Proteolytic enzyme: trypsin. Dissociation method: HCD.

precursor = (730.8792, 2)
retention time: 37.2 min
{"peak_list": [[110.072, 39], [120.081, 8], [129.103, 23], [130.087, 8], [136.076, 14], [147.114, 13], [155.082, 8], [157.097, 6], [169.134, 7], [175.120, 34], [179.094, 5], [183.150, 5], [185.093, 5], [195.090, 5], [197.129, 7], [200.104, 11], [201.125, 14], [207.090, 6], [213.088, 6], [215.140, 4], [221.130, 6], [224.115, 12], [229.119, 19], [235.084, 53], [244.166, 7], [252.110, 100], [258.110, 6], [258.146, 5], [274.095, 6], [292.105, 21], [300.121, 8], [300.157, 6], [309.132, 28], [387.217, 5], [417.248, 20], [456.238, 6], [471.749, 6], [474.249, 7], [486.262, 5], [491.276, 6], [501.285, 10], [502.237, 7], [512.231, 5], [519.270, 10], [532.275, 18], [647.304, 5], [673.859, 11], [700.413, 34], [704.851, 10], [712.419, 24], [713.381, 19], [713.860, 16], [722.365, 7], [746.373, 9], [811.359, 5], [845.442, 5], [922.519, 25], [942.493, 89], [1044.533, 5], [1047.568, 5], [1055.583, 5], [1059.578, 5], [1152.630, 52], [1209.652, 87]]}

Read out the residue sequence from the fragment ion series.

Charge 2+ and m/z 730.8792 put the neutral mass of the precursor at 1459.744 Da.

Reading from the C-terminal end, the y series starts at water plus a proton (19.018):
y1 175.120: +156.102 = R
y3 417.248: +242.128 = possibly E + L/I, or K + N
y4 532.275: +115.027 = D
y5 647.304: +115.029 = D
y6 746.373: +99.069 = V
y7 845.442: +99.069 = V
y8 942.493: +97.051 = P
y9 1055.583: +113.090 = L/I
y10 1152.630: +97.047 = P
y11 1209.652: +57.022 = G
Subtracting the last y ion from MH+: 251.10 = possibly H + N

The b ions, taken from the N-terminus, build up from a proton (1.007):
b2 252.110: +251.103 = possibly H + N
b3 309.132: +57.022 = G
b5 519.270: +210.138 = possibly L/I + P

Sequence with mass gaps: [gap 251.103]GPLPVVDD[gap 242.128]R. Leu and Ile weigh the same, so both are written L.

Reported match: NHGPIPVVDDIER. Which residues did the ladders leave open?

251.103 = NH (calculated 251.102)
242.128 = IE (calculated 242.127)
Peptide mass: 1459.742 Da (calculated).

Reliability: near certain
Explained peaks: 110.072 immonium H | 155.082 int GP | 169.134 int PV-CO | 175.120 y1 | 195.090 int HG | 197.129 int PV | 201.125 int DI-CO | 224.115 a2 | 229.119 int DI | 235.084 b2-NH3 | 252.110 b2 | 292.105 b3-NH3 | 309.132 b3 | 417.248 y3 | 456.238 b9-H2O 2+ | 471.749 y8 2+ | 491.276 a5 | 519.270 b5 | 532.275 y4 | 647.304 y5 | 673.859 y12 2+ | 722.365 precursor-NH3 2+ | 746.373 y6 | 845.442 y7 | 942.493 y8 | 1055.583 y9 | 1152.630 y10 | 1209.652 y11